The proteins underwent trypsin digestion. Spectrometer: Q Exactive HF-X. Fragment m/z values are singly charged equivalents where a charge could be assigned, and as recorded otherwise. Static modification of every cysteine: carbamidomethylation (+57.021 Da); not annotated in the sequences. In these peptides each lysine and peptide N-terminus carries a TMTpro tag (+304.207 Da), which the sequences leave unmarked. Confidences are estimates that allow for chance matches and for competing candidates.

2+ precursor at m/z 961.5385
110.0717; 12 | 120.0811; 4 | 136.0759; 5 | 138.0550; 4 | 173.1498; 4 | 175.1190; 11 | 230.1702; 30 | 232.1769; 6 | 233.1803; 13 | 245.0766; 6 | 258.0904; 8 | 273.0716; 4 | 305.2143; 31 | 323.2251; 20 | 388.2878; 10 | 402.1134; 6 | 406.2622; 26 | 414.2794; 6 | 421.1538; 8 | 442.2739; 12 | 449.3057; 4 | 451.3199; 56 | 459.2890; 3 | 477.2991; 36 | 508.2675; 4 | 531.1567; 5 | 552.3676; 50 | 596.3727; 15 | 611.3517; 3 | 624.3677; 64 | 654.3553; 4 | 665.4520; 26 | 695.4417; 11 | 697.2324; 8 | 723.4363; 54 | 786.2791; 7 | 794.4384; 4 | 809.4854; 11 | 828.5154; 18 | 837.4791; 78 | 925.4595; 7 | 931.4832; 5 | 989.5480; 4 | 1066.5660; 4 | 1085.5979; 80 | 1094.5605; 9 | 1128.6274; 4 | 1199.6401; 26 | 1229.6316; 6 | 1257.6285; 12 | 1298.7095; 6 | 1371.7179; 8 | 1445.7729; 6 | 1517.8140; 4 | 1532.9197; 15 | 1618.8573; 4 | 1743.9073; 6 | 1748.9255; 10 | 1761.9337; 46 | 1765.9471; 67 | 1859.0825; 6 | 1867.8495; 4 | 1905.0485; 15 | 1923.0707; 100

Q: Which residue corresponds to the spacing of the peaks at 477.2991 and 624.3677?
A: A residue mass of 147.0684, that of phenylalanine (F), matches the observed gap of 147.0686.

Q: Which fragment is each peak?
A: y1 +K (451.3199), y2 +T (552.3676), y3 +I (665.4520), y4 +Y (828.5154), y6 +PC (1085.5979), y7 +N (1199.6401), y8 +V (1298.7095), y9 +F (1445.7729), b1 +T (406.2622), b2 +A (477.2991), b3 +F (624.3677), b4 +V (723.4363), b5 +N (837.4791), b7 +PC (1094.5605), b8 +Y (1257.6285), b2-H2O (459.2890), a2 (449.3057), a3 (596.3727), a4 (695.4417), a5 (809.4854), a7 (1066.5660), a8 (1229.6316), int PC (258.0904), int PCY (421.1538), imm F (120.0811), imm Y (136.0759), intact tag (305.2143)

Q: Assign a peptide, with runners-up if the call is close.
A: TAFVNPCYITK, probability 99%

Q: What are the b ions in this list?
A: b1, b2, b3, b4, b5, b7 and b8.

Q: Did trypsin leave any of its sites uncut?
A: It has none.

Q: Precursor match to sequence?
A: Calculation gives m/z 961.5387, hence an error of -0.2 ppm.

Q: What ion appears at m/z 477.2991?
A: m/z 477.2991 = b2; the first 2 residues (TA), charge 1+.